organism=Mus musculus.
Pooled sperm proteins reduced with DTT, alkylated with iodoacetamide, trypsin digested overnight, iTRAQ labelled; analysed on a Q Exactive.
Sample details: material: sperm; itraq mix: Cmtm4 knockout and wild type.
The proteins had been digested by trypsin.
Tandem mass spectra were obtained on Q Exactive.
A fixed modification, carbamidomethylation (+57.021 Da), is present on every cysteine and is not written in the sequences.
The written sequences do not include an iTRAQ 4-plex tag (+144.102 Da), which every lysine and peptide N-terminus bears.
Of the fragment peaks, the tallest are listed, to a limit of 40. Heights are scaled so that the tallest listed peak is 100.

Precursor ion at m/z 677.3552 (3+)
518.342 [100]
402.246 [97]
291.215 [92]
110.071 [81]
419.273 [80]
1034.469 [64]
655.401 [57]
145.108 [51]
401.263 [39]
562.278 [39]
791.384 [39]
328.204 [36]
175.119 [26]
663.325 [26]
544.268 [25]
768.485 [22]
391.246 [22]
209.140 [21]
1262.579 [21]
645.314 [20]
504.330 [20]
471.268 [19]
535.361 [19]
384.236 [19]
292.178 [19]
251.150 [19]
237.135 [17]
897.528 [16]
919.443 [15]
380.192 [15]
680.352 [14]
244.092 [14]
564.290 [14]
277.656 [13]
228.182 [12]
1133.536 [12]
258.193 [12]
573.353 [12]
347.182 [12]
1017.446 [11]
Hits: {"IGSCTQQDVELHVQK": "near certain"}
Elemental formula: C80[13C]6H144N24[15N]2O28S
Theoretical neutral mass: 2029.0506 Da
Precursor mass error: -3.4 ppm
Explained intensity: 84%
Backbone bonds with an ion: 13 of 14
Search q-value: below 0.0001
Protein: Aspartate--tRNA ligase, cytoplasmic (Dars1, Q922B2)
Order taken from the database: G2-S3
Labelled peaks:
  518.342 y3
  402.246 b3
  291.215 y1
  110.071 imm H
  419.273 y2
  1034.469 b8
  655.401 y4
  145.108 intact tag
  401.263 y2-H2O
  562.278 b4
  791.384 b6
  328.204 y4++
  663.325 b5
  544.268 b4-H2O
  768.485 y5
  209.140 internal HV-CO
  1262.579 b10
  645.314 b5-H2O
  384.236 b3-H2O
  251.150 internal LH
  237.135 internal HV
  897.528 y6
  919.443 b7
  380.192 internal ELH
  244.092 internal QD
  1133.536 b9
  258.193 b1
  1017.446 b8-NH3